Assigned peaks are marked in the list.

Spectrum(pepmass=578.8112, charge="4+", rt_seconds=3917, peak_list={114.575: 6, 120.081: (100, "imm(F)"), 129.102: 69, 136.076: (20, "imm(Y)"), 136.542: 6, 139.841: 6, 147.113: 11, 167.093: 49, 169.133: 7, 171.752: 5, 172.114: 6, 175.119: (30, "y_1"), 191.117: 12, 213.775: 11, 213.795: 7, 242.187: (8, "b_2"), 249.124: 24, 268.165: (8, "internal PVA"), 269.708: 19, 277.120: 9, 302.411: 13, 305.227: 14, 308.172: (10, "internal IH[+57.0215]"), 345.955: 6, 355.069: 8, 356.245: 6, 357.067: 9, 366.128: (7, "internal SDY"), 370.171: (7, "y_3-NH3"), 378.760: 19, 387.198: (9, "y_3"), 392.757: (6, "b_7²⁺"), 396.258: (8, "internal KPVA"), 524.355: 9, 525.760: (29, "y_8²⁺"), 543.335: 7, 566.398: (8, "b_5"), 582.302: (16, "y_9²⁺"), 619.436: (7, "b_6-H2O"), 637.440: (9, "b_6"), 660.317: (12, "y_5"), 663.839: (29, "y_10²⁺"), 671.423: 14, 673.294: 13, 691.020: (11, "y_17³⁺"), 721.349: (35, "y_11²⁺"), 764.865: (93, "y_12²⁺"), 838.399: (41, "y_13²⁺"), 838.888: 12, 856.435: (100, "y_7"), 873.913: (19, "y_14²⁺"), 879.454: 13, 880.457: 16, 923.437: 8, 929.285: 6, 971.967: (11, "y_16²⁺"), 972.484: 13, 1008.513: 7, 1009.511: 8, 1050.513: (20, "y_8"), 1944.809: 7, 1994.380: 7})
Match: LKKPVAFSDYIH[+57.0215]PVC[+57.0215]LPDR
Confidence in the match: 90%
Other possibilities: none found
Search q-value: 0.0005
Protein: Prothrombin (F2, P00734)
Position in protein: 468-486
Species: Homo sapiens
Measured neutral mass: 2311.216 Da

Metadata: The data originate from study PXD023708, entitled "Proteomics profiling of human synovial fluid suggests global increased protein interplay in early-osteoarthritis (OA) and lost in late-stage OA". Source organism: Homo sapiens. Sample conditions: material: synovial fluid; clinical group: knee osteoarthritis. Proteolytic enzyme: trypsin. The measurements used Q Exactive HF-X as the mass spectrometer and HCD for fragmentation.